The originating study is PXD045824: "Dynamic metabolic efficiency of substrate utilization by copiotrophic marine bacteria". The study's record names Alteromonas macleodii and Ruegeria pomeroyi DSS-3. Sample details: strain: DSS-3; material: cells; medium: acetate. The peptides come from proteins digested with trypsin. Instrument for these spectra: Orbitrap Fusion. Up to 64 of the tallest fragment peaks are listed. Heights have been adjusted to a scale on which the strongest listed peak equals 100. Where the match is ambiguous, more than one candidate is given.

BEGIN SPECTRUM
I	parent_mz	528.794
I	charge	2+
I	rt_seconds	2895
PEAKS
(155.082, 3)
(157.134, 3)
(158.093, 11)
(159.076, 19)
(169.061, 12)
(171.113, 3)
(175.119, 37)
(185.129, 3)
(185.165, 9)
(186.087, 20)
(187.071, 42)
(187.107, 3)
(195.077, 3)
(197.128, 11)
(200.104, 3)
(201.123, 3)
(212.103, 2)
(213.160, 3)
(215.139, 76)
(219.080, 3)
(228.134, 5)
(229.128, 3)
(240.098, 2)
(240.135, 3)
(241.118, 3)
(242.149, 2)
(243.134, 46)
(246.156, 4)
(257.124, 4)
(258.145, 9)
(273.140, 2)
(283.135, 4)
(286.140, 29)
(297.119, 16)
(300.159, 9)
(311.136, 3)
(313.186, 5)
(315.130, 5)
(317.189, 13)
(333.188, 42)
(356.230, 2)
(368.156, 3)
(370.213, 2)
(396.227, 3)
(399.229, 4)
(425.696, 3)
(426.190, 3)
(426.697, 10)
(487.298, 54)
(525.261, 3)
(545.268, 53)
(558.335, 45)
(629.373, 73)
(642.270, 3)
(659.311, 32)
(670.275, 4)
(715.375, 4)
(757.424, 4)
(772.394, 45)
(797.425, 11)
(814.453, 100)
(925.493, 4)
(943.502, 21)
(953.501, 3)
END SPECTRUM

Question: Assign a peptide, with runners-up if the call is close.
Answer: LEGQAAGLAAR (confident, 99%)

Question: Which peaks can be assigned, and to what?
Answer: y9 = 814.453, a2 = 215.139, y7 = 629.373, y5 = 487.298, b2 = 243.134, y6 = 558.335, y1 = 175.119, y10 = 943.502, int(GQ) = 186.087, int(EGQ-H2O) = 297.119, y3 = 317.189, y9-NH3 = 797.425, y1-NH3 = 158.093, b3 = 300.159, int(EGQ) = 315.130, int(AAGL) = 313.186, y2 = 246.156, y8 = 757.424, y10-H2O = 925.493, int(GQA) = 257.124, y2-NH3 = 229.128, int(QA) = 200.104, int(LA) = 185.129, int(LA-CO) = 157.134, int(GL) = 171.113, int(AGL) = 242.149
Likely co-fragmented peptide: DAVLNPDGTR, 2+, precursor 529.27. Ions: b2 = 187.071, b3 = 286.140, y3 = 333.188, y5 = 545.268, y6 = 659.311, y7 = 772.394